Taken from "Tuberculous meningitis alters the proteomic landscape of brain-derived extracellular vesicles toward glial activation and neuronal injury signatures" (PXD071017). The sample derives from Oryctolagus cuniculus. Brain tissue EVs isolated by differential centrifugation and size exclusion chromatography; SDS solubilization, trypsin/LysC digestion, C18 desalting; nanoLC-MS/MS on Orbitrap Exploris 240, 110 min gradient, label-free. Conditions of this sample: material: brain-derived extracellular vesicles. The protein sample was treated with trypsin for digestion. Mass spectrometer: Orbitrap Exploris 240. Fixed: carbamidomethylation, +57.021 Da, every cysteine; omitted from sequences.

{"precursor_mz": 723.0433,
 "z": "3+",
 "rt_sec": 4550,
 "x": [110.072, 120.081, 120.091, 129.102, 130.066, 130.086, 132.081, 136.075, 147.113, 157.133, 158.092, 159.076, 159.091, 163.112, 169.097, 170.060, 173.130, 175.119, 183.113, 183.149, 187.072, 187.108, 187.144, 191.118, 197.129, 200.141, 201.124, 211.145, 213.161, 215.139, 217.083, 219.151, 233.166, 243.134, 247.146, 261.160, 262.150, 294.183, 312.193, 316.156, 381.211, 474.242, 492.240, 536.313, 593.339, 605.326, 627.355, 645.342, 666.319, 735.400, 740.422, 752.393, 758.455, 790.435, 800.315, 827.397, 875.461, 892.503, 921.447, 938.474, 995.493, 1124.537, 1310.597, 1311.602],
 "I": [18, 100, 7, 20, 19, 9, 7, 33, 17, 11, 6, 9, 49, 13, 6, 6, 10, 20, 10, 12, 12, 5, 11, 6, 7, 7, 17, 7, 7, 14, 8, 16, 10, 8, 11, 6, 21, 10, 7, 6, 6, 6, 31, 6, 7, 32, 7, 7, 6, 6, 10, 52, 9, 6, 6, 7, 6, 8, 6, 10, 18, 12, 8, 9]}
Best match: FVSPLTLVADEGWFITESR (99%)
Modifications: none | Elemental formula: C101H151N23O30 | Calculated mass: 2166.0997 Da | Error: +3.8 ppm | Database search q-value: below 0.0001 | From protein: Glycerophosphocholine cholinephosphodiesterase ENPP6 (ENPP6, G1T2A3) | Stretches of unproven order: F1-V2, S3-L7, A9-D10, T16-E17
Peak identities:
mz,ion
120.081,Imm-F
158.092,y1-17
159.076,int. AD-28
159.091,Imm-W
169.097,int. VS-18
175.119,y1
183.149,int. PL-28
187.072,int. AD
187.108,int. VS
187.144,int. LT-28
197.129,int. LT-18
211.145,int. PL
213.161,int. LV
215.139,int. LT
217.083,int. ES
219.151,a2
233.166,int. FI-28
247.146,b2
261.160,int. FI
262.150,y2
294.183,int. PLT-18
312.193,int. PLT
492.240,y4
605.326,y5
627.355,b6-18
740.422,b7-18
752.393,y6
758.455,b7
921.447,y7-17
938.474,y7
995.493,y8
1124.537,y9
1310.597,y11
1311.602,y11 iso1